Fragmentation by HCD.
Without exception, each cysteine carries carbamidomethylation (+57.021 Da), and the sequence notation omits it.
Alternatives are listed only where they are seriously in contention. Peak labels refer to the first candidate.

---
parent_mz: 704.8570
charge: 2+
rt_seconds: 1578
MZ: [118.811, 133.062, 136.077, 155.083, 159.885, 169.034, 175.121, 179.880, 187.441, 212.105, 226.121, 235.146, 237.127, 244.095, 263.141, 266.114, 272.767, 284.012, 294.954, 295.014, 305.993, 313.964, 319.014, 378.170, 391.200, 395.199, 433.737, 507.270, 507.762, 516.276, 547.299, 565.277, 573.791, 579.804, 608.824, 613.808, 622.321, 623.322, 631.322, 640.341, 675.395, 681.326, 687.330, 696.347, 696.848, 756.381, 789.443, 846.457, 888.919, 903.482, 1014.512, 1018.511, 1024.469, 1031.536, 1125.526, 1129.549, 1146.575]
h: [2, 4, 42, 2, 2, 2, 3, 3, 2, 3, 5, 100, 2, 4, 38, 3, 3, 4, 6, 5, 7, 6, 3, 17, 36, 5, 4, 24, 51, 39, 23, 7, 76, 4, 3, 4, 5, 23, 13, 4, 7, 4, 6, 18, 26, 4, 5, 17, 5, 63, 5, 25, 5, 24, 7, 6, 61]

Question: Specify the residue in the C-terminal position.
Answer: The residue is phenylalanine (F).

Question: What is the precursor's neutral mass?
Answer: (m/z − 1.00728) × 2 = 1407.699 Da.

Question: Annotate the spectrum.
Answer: 235.146 (a2) | 573.791 (y11++) | 903.482 (y9) | 1146.575 (y11) | 507.762 (y10-NH3++) | 136.077 (immonium Y) | 516.276 (y10++) | 263.141 (b2) | 391.200 (y4) | 696.848 (precursor-NH3++ isotope) | 1018.511 (b9) | 1031.536 (y10) | 623.322 (y12++) | 547.299 (y5) | 696.347 (precursor-NH3++) | 378.170 (b3) | 846.457 (y8) | 565.277 (y11-NH3++) | 675.395 (y6) | 1129.549 (y11-NH3) | 226.121 (internal PGA) | 1014.512 (y10-NH3) | 622.321 (b12++) | 789.443 (y7) | 613.808 (b12-NH3++) | 244.095 (internal DQ) | 237.127 (y2) | 155.083 (internal PG)

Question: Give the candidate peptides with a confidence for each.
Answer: YVDQGGNKRPGAF
Probability correct: 99%
Other possibilities: n/a

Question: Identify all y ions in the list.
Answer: y2, y4, y5, y6, y7, y8, y9, y10, y11 and y12.

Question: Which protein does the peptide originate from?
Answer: Ribonucleoside-diphosphate reductase large subunit (RRM1, P23921), residues 285 to 297.

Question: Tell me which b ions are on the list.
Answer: b2, b3, b9 and b12.